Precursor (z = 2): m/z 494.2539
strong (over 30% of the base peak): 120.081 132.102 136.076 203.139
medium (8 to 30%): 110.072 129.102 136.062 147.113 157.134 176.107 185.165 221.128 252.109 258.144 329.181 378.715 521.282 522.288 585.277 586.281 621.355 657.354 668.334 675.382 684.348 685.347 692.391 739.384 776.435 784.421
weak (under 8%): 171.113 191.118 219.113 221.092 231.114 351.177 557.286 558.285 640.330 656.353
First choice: FTAIM(ox)NFK
Probability: 0.60
Next best: none of these (prob. 0.40)
Interpreted peaks: F immonium (120.081), y1-H2O (129.102), y1 (147.113), a2 (221.128), b2-H2O (231.114), y5 (668.334), y6-CH4SO (675.382), y6 (739.384), y7-CH4SO (776.435)

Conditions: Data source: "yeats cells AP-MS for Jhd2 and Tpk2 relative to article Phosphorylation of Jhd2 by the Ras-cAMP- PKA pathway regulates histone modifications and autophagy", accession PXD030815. Organism(s): Saccharomyces cerevisiae. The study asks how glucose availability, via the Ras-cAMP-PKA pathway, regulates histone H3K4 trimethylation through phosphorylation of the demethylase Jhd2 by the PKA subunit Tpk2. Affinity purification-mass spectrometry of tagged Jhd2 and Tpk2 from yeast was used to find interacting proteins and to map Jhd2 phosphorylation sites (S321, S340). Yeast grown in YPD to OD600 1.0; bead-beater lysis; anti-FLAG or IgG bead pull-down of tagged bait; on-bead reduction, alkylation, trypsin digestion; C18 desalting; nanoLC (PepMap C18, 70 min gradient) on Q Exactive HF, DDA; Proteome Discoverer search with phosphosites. Sample conditions: material: affinity-purified protein complexes from cell lysate; medium: YPD rich medium; time: grown to OD600 1.0; extract: anti-FLAG or IgG bead affinity purification, on-bead trypsin digest. Enzymatic digestion was performed using trypsin. Acquisition: HCD on Q Exactive HF.